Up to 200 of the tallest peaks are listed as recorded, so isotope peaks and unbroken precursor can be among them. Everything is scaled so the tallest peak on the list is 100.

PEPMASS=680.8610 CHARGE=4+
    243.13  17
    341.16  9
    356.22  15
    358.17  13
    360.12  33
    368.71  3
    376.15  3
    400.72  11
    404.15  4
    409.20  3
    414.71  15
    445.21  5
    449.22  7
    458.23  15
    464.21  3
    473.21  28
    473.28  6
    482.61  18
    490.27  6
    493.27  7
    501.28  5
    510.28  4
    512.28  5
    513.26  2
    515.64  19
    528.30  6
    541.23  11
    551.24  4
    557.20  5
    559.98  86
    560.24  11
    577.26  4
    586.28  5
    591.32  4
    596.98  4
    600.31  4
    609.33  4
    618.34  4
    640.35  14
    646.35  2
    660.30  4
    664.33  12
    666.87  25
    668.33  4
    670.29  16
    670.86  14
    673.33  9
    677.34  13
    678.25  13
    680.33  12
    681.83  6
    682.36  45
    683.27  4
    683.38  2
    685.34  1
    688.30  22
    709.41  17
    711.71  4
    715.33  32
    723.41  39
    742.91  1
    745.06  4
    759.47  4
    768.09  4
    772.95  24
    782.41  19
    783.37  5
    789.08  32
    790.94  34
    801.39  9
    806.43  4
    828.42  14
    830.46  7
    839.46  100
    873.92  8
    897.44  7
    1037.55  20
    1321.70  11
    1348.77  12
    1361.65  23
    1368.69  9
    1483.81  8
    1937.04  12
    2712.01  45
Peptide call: IEIPM(ox)DLSQPPTITKQSVKDHIVD
Probability correct: 0.90
Chemical formula: C119H198N30O40S
Calculated mass: 2719.4102 Da
Precursor error: +1.7 ppm
Cleavages seen: 8 of 23
Source protein: Neurofascin (Cadr_000023444, A0A5N4CIX7)
Measured neutral mass: 2719.415 Da
Order not fixed by the main ion series: I1-E2, P4-M5, S8-Q9, T12-D24
Interpreted peaks: 243.13: b2+, 356.22: b3+, 360.12: int. PM(ox)D, 376.15: int. M(ox)DL, 473.21: int. IPM(ox)D, 559.98: y15+++, 560.24: int. PM(ox)DLS, 600.31: b5+, 688.30: int. PM(ox)DLSQ, 715.33: b6+, 789.08: y21+++, 790.94: y14++, 828.42: b7+, 830.46: y15-H2O++, 839.46: y15++, 897.44: b8-H2O+, 1483.81: y13+

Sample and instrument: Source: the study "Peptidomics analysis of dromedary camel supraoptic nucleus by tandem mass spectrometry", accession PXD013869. The specimen is from Camelus dromedarius. Conditions of this sample: run type: fraction series; material: supraoptic nucleus; setting: summer; extract: aqueous 2,5-dihydroxybenzoic acid extract, C18 HPLC fraction. Digestion protocol: none (no protease). The instrument was impact HD.